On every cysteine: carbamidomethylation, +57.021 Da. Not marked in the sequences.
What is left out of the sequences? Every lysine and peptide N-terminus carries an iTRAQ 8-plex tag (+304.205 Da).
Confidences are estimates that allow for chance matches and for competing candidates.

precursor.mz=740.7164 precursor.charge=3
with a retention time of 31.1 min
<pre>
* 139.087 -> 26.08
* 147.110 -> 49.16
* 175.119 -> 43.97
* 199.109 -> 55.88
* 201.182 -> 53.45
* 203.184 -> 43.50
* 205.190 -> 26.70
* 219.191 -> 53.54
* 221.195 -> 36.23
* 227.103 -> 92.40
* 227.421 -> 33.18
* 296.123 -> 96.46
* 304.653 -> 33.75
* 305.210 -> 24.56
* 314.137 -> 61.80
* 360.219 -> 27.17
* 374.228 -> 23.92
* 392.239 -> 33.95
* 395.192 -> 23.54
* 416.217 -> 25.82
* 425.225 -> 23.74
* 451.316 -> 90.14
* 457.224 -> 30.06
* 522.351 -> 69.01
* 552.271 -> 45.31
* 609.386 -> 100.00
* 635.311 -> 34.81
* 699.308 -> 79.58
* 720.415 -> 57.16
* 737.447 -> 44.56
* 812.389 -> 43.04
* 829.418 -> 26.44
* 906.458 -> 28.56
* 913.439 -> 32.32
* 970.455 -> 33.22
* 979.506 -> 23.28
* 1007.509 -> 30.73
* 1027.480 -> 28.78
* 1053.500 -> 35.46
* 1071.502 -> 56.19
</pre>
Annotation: int(PE) (227.103), tag ion (305.210), y4-H2O++ (360.219), b1 (392.239), y1 (451.316), y2 (522.351), b2 (552.271), y3 (609.386), b3-CH4SO (635.311), b3 (699.308), y4-NH3 (720.415), y4 (737.447), b4 (812.389), b6-CH4SO (906.458), b5 (913.439), b6 (970.455), b7-CH4SO (1007.509), b7-H2O (1053.500), b7 (1071.502)
Match: SCM[Oxidation]LTGTPESVQSAK
Assignment confidence: 99%
PTMs: oxidation on M3; Precursor mass error: -5.1 ppm; Matched intensity: 54%; Bonds covered: 11 of 14; Measured neutral mass: 2219.127 Da; Residues the ladder does not order: P8-V11

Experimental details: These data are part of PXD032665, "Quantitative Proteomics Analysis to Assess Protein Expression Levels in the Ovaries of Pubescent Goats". Sample source (organism): Capra hircus. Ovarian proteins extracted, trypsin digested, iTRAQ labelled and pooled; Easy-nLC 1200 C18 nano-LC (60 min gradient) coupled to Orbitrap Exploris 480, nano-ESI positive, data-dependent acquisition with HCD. Experimental condition: strain: Anhui white goat; material: ovary; itraq mix: prepubertal and pubertal ovaries. Enzymatic digestion was performed using trypsin.